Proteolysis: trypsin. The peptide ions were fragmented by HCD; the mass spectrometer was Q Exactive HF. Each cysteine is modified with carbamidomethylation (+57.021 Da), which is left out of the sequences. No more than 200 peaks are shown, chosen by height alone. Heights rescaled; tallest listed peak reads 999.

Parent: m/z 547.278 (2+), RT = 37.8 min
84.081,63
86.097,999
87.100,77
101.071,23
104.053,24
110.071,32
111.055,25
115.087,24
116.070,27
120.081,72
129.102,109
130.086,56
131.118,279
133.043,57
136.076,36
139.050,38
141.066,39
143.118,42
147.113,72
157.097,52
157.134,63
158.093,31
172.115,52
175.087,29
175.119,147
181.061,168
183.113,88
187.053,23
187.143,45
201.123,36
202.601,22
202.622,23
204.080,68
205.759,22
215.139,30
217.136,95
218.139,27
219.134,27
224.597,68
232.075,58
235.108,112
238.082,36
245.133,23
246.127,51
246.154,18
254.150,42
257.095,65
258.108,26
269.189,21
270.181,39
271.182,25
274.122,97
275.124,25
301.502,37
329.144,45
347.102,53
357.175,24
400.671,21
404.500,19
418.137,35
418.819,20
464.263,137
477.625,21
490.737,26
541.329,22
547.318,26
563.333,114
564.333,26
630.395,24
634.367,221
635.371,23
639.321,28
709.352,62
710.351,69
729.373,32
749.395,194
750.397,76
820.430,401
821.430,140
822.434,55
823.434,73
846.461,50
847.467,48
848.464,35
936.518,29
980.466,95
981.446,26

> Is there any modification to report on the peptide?
No.

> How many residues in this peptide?
Its length is 10 residues.

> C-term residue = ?
The residue is arginine (R).

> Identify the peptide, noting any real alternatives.
1. ICADAVAFAR | 0.99

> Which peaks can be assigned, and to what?
imm. L/I 86.097
imm. L/I M+1 87.100
imm. F 120.081
imm. C(cam) 133.043
y1-NH3 158.093
y1 175.119
CA-CO internal 204.080
CA internal 232.075
a2 246.127
y2 246.154
ADA internal 258.108
b2 274.122
b2 M+1 275.124
CAD internal 347.102
ADAV internal 357.175
CADA internal 418.137
y4 464.263
y9^2 490.737
y5 563.333
y5 M+1 564.333
y6 634.367
y6 M+1 635.371
y7 749.395
y7 M+1 750.397
y8 820.430
y8 M+1 821.430
y8 M+2 822.434
y9 980.466